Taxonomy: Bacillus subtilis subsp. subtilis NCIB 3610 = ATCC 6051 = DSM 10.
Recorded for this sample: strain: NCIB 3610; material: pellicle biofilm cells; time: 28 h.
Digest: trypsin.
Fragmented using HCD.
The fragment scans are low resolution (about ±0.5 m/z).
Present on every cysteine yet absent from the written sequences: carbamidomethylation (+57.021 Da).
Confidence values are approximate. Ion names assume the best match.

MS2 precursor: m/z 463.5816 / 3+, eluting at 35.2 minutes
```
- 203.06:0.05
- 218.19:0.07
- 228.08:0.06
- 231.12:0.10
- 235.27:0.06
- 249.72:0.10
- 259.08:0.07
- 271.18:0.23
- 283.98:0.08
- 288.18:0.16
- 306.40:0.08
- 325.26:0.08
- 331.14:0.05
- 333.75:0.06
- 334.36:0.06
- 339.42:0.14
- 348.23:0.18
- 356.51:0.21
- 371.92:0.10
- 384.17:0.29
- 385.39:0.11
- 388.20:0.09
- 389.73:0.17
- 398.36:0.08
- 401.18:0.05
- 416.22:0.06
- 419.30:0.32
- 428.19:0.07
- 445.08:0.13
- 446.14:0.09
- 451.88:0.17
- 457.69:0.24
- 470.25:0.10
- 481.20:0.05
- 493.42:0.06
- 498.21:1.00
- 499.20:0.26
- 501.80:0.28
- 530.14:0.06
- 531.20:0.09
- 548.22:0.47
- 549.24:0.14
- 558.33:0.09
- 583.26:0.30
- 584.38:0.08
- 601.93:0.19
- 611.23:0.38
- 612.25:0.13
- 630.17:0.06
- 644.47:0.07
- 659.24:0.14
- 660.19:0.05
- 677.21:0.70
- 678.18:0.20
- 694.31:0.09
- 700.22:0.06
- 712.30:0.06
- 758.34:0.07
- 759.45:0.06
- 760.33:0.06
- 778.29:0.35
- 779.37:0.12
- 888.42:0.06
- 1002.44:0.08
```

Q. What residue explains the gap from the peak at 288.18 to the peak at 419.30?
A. gap=131.12; residue=methionine (M); residue mass=131.04

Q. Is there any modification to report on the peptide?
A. No, none.

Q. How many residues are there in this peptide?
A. 11 amino acid residues.

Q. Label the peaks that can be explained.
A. 249.72 b4^2 | 271.18 b2 | 288.18 y2 | 306.40 b5^2 | 339.42 y5^2 | 356.51 b6^2 | 384.17 b3 | 389.73 y6^2 | 401.18 y3-H2O | 419.30 y3 | 457.69 parent-H2O^3 | 470.25 a4 | 481.20 b4-NH3 | 498.21 b4 | 499.20 b4 M+1 | 530.14 y4-H2O | 531.20 y4-NH3 | 548.22 y4 | 549.24 y4 M+1 | 611.23 b5 | 612.25 b5 M+1 | 659.24 y5-H2O | 660.19 y5-H2O M+1 | 677.21 y5 | 678.18 y5 M+1 | 694.31 b6-H2O | 712.30 b6 | 778.29 y6 | 779.37 y6 M+1

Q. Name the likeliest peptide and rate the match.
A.
1) RNINLTEEMLR, probability 0.99

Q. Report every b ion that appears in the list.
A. b2, b3, b4, b5 and b6.

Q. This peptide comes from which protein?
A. SPbeta prophage-derived glycosyltransferase SunS (sunS, O31986), residues 235 to 245.

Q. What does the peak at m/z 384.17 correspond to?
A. It is b3 at m/z 384.17: the first 3 residues (RNI), charge 1+.